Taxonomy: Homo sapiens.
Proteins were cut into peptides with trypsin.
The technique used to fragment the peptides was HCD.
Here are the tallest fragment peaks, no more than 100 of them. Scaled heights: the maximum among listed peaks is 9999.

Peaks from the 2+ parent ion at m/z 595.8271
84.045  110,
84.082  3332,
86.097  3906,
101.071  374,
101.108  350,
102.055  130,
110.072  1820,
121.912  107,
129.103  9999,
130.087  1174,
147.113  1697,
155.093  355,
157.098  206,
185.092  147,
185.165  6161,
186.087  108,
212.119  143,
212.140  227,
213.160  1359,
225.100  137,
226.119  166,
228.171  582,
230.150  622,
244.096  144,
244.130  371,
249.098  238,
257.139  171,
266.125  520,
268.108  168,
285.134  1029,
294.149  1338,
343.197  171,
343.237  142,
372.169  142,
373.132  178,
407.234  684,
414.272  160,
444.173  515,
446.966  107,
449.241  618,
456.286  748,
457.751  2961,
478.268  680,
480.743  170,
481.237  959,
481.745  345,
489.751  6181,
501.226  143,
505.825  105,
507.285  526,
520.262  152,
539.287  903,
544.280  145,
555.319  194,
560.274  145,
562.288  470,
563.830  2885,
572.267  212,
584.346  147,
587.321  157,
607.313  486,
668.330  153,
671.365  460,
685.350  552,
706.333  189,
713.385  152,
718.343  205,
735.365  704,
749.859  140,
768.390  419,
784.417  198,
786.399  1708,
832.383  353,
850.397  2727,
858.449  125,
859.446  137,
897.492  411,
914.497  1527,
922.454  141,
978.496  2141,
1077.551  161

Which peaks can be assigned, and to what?
147.113 is y(1), 294.149 is y(2), 407.234 is y(3), 478.268 is y(4), 607.313 is y(5), 735.365 is y(6), 850.397 is y(7), 978.496 is y(8), 489.751 is y(8) 2+, 1077.551 is y(9), 539.287 is y(9) 2+, 213.160 is b(2), 456.286 is b(4), 584.346 is b(5), 713.385 is b(6), 784.417 is b(7), 897.492 is b(8), 129.103 is y(1)-H2O, 130.087 is y(1)-NH3, 230.150 is y(2)-CH4SO, 343.237 is y(3)-CH4SO, 414.272 is y(4)-CH4SO, 718.343 is y(6)-NH3, 786.399 is y(7)-CH4SO, 832.383 is y(7)-H2O, 914.497 is y(8)-CH4SO, 457.751 is y(8)-CH4SO 2+, 480.743 is y(8)-H2O 2+, 481.237 is y(8)-NH3 2+, 507.285 is y(9)-CH4SO 2+, 185.165 is a(2), 563.830 is prec-CH4SO 2+, 587.321 is prec-NH3 2+, 228.171 is internal VK, 244.130 is internal KD, 343.197 is internal VKD, 444.173 is internal DQEA, 84.045 is immonium E-H2O, 84.082 is immonium K-NH3, 86.097 is immonium L/I, 101.071 is immonium Q, 101.108 is immonium K, 102.055 is immonium E

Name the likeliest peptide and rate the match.
LVKDQEALM(ox)K, confident, 99%

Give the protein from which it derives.
Myb-binding protein 1A (MYBBP1A, Q9BQG0), residues 149 to 158.

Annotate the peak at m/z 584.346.
Ion b(5) is the peak at m/z 584.346: the first 5 residues (LVKDQ), charge 1+.

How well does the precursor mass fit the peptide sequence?
By calculation the m/z is 595.8261, which means an error of +1.7 ppm.

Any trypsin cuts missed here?
n = 1; after K3.